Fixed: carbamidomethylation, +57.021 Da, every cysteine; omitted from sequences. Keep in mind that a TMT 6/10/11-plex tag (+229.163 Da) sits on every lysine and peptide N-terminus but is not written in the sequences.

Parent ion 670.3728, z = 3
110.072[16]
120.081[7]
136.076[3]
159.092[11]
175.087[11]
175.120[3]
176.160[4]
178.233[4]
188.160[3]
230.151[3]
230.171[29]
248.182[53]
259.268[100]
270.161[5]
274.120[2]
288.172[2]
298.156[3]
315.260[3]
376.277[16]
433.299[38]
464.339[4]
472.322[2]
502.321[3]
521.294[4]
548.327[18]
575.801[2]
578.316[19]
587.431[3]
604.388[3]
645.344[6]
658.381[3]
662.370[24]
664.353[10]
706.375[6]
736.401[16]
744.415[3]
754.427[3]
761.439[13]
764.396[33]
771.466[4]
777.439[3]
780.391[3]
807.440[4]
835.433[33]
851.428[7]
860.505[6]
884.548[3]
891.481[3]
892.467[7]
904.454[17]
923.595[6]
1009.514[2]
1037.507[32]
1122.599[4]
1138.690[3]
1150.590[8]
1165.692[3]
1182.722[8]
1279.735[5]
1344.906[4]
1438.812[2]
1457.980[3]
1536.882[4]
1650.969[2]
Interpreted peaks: 120.081 = Imm-F | 159.092 = Imm-W | 230.171 = whole tag | 376.277 = y1 | 433.299 = y2 | 521.294 = b3 | 578.316 = b4 | 736.401 = y11-NH3++ | 764.396 = b5 | 807.440 = a6 | 835.433 = b6 | 1009.514 = a7 | 1037.507 = b7 | 1122.599 = a8 | 1150.590 = b8
Peptide matches:
1. FGSGWAW(ox)LVVNNGK	0.70
2. FGSGW(ox)AWLVVNNGK	0.05
The fragments leave the site open.
Precursor neutral mass: 2008.097 Da

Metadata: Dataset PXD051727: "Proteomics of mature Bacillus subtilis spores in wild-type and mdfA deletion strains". Species of origin: Bacillus subtilis PY79. Experimental condition: strain: PY79; material: mature spores; extract: high pH reversed-phase peptide fraction; fraction: 8. Peptides were generated by digestion with trypsin. Acquisition instrument: Orbitrap Fusion.